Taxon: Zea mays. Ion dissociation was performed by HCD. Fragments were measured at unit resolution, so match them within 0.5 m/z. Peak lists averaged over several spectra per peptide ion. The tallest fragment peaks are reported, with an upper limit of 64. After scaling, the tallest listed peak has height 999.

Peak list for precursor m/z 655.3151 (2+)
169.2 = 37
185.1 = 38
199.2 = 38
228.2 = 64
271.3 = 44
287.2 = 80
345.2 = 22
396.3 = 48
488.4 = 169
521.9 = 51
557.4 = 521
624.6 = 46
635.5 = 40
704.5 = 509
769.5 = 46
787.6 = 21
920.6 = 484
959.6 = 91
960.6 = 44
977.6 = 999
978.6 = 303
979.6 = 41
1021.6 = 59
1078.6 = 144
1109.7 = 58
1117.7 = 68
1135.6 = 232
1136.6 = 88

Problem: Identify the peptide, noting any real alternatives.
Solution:
#1 SSGTGSEESLSLR, 99%

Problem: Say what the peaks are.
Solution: 271.3 [y2-NH3], 488.4 [y4], 557.4 [y5-H2O], 704.5 [y6], 920.6 [y8], 959.6 [y9-H2O], 977.6 [y9], 978.6 [y9 13C], 1078.6 [y10], 1135.6 [y11 or b12]

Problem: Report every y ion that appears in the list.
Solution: y4, y6, y8, y9 and y10.